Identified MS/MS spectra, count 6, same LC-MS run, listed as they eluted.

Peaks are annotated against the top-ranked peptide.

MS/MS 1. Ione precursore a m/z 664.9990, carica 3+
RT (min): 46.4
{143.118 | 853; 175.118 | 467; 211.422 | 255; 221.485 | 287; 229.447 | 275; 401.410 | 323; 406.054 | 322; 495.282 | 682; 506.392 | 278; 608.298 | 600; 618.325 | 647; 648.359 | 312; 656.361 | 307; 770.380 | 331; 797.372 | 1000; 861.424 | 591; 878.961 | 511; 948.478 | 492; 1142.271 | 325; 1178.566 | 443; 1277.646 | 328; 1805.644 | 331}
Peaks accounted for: 143.118 = a2; 175.118 = y1; 608.298 = y16 3+; 618.325 = y5; 797.372 = y14 2+; 861.424 = y15 2+; 948.478 = y8; 1178.566 = y10; 1277.646 = y11
First choice: GITKDNSVTESDKSNLER - 0.90

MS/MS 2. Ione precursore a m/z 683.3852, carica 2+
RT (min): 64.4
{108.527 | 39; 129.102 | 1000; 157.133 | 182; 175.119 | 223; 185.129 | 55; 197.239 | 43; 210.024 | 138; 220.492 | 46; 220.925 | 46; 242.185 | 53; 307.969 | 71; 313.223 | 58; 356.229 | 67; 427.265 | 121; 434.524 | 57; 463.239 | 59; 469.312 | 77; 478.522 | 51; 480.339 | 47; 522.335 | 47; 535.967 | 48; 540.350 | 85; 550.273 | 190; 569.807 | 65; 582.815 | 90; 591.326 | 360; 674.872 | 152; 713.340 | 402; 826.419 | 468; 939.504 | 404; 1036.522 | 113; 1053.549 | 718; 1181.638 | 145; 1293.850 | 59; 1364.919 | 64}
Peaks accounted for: 157.133 = a2; 175.119 = y1; 185.129 = b2; 242.185 = LK internal; 313.223 = b3; 356.229 = LKN internal; 427.265 = b4; 463.239 = y3; 469.312 = LKNL internal; 522.335 = b5-H2O; 540.350 = b5; 550.273 = y4; 582.815 = y9-NH3 2+; 591.326 = y9 2+; 674.872 = prec-NH3 2+; 713.340 = y5; 826.419 = y6; 939.504 = y7; 1036.522 = y8-NH3; 1053.549 = y8; 1181.638 = y9
First choice: ALKNLLYSC(cam)KR - 0.99

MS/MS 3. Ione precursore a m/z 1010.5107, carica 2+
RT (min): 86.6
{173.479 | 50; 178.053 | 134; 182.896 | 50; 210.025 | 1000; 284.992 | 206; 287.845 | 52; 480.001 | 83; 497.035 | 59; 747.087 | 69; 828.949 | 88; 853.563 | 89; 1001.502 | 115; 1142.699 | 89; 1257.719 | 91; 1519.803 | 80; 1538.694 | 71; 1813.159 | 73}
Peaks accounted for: 828.949 = y15 2+; 853.563 = y8; 1001.502 = prec-H2O 2+; 1142.699 = y11; 1257.719 = y12; 1519.803 = y14
First choice: YAEHDFDTTSPAVLAVKR - 0.90

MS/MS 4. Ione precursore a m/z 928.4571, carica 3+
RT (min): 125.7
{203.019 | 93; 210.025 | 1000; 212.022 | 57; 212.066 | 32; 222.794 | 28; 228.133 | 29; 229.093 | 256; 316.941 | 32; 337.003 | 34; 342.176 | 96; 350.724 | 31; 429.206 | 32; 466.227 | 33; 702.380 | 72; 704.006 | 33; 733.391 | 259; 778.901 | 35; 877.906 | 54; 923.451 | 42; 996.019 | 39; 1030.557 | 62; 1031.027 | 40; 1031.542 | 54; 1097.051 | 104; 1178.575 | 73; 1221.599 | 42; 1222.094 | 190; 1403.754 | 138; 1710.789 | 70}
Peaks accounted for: 212.066 = b2-NH3; 229.093 = b2; 342.176 = b3; 429.206 = b4; 466.227 = y4; 702.380 = y13 2+; 733.391 = y7; 1030.557 = y10; 1031.027 = y19 2+; 1221.599 = y22 2+; 1403.754 = y13
First choice: NNISYMADVERSMKNPTVPGLMSTK - 0.90

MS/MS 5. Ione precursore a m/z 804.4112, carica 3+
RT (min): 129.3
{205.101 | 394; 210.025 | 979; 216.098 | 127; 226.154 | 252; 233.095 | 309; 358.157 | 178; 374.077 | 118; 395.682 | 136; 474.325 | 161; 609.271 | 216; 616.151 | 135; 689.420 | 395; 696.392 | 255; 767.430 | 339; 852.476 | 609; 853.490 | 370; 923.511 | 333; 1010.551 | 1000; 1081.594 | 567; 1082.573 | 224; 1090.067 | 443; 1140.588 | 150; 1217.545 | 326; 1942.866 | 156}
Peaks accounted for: 205.101 = a2; 216.098 = SQ internal; 226.154 = PK internal; 233.095 = b2; 358.157 = LDE internal; 474.325 = y4; 609.271 = b11 2+; 689.420 = y6; 696.392 = PKLDEL internal; 852.476 = y7; 923.511 = y8; 1010.551 = y9; 1081.594 = y10; 1090.067 = y20 2+; 1140.588 = y21 2+; 1217.545 = b11
First choice: MTSNSNPKLDELASAYSQLTLK - 0.90

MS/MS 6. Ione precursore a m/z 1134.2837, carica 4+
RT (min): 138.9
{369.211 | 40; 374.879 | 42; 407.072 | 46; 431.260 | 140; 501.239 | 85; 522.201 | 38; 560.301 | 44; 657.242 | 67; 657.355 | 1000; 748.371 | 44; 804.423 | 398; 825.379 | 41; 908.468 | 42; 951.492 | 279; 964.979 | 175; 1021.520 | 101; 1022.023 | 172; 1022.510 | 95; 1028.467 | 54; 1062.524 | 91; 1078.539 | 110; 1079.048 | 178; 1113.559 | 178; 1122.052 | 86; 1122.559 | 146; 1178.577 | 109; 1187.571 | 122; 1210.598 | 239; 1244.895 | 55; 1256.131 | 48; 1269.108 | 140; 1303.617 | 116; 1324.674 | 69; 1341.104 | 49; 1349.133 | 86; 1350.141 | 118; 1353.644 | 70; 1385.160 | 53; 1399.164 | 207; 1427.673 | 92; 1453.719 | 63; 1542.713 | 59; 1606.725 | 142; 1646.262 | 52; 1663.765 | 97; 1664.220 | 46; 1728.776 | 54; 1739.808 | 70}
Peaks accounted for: 431.260 = y5; 501.239 = b4; 560.301 = y6; 657.355 = y7; 748.371 = b20 3+; 804.423 = y8; 951.492 = y9; 964.979 = b17 2+; 1021.520 = b18 2+; 1022.023 = b18 2+ iso1; 1062.524 = y10-NH3; 1078.539 = b19 2+; 1079.048 = b19 2+ iso1; 1122.052 = b20 2+; 1122.559 = b20 2+ iso1; 1178.577 = b11-H2O; 1187.571 = b21 2+; 1210.598 = y11; 1269.108 = b22 2+; 1349.133 = b23 2+; 1663.765 = y15-H2O
First choice: LYSHPLEASPTRLSFNDINSMYC(cam)VGNDELMQFFPEGLGGK - 0.90

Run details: Organisms in this study: Leishmania tarentolae and Trypanosoma cruzi cruzi. Digested with trypsin. The instrument used was Q Exactive.